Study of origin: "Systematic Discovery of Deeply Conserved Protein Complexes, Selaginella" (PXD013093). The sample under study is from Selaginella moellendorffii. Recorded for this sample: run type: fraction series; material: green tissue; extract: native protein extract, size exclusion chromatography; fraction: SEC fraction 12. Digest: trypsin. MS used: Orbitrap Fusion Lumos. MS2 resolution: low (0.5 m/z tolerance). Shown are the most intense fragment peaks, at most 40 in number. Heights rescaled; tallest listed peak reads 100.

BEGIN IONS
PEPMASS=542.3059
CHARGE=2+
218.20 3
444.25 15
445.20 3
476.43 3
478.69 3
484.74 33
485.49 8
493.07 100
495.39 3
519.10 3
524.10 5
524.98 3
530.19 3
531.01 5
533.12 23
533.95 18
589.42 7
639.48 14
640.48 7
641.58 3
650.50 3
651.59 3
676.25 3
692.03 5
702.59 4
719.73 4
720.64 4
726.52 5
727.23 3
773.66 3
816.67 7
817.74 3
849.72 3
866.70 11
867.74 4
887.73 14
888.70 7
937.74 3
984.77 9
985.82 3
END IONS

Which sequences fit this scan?
VPANLLEEAK - very strong

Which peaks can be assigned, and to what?
218.20 y2; 444.25 y8^2; 476.43 y4; 493.07 y9^2; 495.39 b5; 589.42 y5; 702.59 y6; 719.73 b7-H2O; 720.64 b7-NH3; 816.67 y7; 817.74 y7 13C; 849.72 b8-NH3; 866.70 b8; 867.74 b8 13C; 887.73 y8; 888.70 y8 13C; 937.74 b9; 984.77 y9; 985.82 y9 13C